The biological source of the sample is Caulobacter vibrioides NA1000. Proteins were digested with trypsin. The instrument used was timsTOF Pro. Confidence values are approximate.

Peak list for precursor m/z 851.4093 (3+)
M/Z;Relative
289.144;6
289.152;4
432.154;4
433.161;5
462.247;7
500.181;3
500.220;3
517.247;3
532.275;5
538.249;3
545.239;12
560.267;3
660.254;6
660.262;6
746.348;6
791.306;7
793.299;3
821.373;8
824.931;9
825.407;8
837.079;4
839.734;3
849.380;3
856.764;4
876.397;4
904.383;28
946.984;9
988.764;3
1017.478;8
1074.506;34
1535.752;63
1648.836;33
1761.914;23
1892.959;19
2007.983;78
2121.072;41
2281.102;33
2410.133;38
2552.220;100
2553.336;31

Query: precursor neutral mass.
It comes to 2551.206 Da, via (m/z − 1.00728) × 3.

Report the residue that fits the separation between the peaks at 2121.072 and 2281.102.
Gap 160.030: cysteine (C) with carbamidomethylation, residue mass 160.031.

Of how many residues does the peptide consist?
23 amino acid residues.

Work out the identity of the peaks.
532.275 [y4] | 821.373 [y7 +SSD] | 1074.506 [y10 +PGV] | 1535.752 [y14] | 1648.836 [y15 +I] | 824.931 [y15^2+] | 1761.914 [y16 +L] | 1892.959 [y17 +M] | 946.984 [y17^2+] | 2007.983 [y18 +D] | 2121.072 [y19 +L] | 2281.102 [y20 +C(cam)] | 2410.133 [y21 +E] | 432.154 [b4] | 545.239 [b5 +L] | 660.262 [b6 +D] | 791.306 [b7 +M] | 904.383 [b8 +L] | 1017.478 [b9 +I] | 517.247 [a5] | 876.397 [a8] | 2552.220 [prec] | 462.247 [int. PHVQ]

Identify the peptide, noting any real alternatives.
AAEC(cam)LDMLIPHVQPGVSSDELDR 99%

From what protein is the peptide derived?
Methionine aminopeptidase (map, A0A0H3C9X3), residues 36 to 58.

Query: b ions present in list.
b4, b5, b6, b7, b8 and b9.

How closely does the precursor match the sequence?
Since the calculated m/z is 851.4088, the error works out to +0.5 ppm.